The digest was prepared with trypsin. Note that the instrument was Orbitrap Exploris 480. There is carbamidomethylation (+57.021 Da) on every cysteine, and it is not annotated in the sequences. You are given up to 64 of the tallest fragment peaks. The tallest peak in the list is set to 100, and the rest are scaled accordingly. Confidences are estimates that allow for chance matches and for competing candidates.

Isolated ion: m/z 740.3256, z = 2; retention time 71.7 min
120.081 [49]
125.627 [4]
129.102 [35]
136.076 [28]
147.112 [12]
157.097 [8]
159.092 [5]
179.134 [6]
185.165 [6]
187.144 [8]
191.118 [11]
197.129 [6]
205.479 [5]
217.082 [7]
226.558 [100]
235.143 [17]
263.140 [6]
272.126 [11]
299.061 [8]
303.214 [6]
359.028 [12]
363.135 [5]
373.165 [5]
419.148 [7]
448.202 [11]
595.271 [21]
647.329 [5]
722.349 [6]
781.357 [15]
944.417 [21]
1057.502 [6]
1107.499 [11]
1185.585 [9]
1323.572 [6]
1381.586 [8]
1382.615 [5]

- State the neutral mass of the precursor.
  Subtract 1.00728 from the m/z and multiply the result by 2: 1478.637 Da.

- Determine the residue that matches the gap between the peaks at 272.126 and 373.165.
  The step is 101.039; threonine (T) has residue mass 101.048 and matches it.

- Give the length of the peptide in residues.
  Peptide length = 12 residues.

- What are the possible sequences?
  1) VGDTYYWFGEDK (confidence 0.99)

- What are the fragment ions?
  imm F	120.081
a2	129.102
imm Y	136.076
y1	147.112
b2	157.097
imm W	159.092
DT internal	217.082
b3	272.126
b4	373.165
y4	448.202
y5	595.271
y6	781.357
y7	944.417
y8	1107.499
y10	1323.572

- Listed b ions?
  b2, b3 and b4.